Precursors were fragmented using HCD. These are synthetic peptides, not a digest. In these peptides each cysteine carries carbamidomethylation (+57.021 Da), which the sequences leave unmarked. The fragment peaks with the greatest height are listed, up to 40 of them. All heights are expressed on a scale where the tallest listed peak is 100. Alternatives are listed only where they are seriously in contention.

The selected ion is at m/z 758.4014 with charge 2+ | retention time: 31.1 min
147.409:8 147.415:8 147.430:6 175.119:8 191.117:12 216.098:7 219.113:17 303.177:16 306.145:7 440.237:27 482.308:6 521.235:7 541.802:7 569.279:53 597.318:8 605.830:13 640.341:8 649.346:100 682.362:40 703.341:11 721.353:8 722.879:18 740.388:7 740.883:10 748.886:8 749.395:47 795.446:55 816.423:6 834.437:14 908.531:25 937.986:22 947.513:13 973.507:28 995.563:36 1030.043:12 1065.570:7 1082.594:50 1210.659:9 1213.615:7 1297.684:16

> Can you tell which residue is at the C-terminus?
Arginine (R)

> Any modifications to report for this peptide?
None to report.

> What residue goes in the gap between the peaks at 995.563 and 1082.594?
The two peaks differ by 87.031; this matches serine (S), residue mass 87.032.

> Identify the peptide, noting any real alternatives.
AFSQSSLLIEHQR
Chance of being right: 99%

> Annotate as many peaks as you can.
| m/z | ion |
|---|---|
| 175.119 | y1 |
| 191.117 | a2 |
| 216.098 | SQ internal |
| 219.113 | b2 |
| 303.177 | y2 |
| 306.145 | b3 |
| 440.237 | y3 |
| 521.235 | b5 |
| 541.802 | y9++ |
| 569.279 | y4 |
| 597.318 | y10-NH3++ |
| 605.830 | y10++ |
| 640.341 | y11-H2O++ |
| 649.346 | y11++ |
| 682.362 | y5 |
| 703.341 | b7-H2O |
| 721.353 | b7 |
| 722.879 | y12++ |
| 749.395 | parent-H2O++ |
| 795.446 | y6 |
| 816.423 | b8-H2O |
| 834.437 | b8 |
| 908.531 | y7 |
| 947.513 | b9 |
| 995.563 | y8 |
| 1065.570 | y9-NH3 |
| 1082.594 | y9 |
| 1210.659 | y10 |
| 1213.615 | b11 |
| 1297.684 | y11 |

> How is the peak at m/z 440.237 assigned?
m/z 440.237 is assigned as y3, that is, the last 3 residues (HQR), charge 1+.

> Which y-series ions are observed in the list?
y1, y2, y3, y4, y5, y6, y7, y8, y9, y10, y11 and y12.

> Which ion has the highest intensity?
The ion y11++ accounts for m/z 649.346: the last 11 residues (SQSSLLIEHQR), charge 2+.

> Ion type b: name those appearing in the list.
b2, b3, b5, b7, b8, b9 and b11.